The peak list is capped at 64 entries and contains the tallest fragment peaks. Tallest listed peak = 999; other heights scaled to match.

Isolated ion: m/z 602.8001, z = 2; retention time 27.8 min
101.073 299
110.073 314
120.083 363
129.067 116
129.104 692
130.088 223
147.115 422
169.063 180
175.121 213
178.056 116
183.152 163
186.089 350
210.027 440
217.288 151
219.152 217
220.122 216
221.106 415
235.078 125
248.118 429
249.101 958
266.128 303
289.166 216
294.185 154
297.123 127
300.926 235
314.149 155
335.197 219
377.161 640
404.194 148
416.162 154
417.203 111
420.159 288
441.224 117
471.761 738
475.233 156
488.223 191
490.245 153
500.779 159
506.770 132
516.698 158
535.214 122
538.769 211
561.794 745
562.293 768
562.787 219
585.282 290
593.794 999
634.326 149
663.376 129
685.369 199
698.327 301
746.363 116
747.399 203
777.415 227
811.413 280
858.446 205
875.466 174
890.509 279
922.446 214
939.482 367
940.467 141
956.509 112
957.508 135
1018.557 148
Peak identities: 147.12 -> y_1, 294.19 -> y_2, 441.22 -> y_3, 698.33 -> y_5, 811.41 -> y_6, 538.77 -> y_8++, 266.13 -> b_2, 129.10 -> y_1-H2O, 130.09 -> y_1-NH3, 634.33 -> y_5-CH4SO, 922.45 -> y_7-NH3, 506.77 -> y_8-CH4SO++, 248.12 -> b_2-H2O, 249.10 -> b_2-NH3, 377.16 -> b_3-NH3, 490.25 -> b_4-NH3, 746.36 -> b_6-H2O, 101.07 -> a_1, 593.79 -> parent-H2O++, 110.07 -> H immonium, 120.08 -> F immonium
Top hit: QHQIEQM(ox)FK
Conf.: secure
Other possibilities: none
Molecular formula: C52H81N15O16S; Calculated mass: 1203.5706 Da; Mass error: +12.4 ppm; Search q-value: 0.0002; Stretches of unproven order: E5-Q6

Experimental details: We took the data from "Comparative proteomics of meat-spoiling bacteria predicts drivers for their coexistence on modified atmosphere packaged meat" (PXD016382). Sample conditions: material: bacterial cells; medium: meat simulation medium; time: exponential growth phase. Proteins were proteolysed with trypsin. Instrument: Q Exactive HF-X; fragmentation: HCD.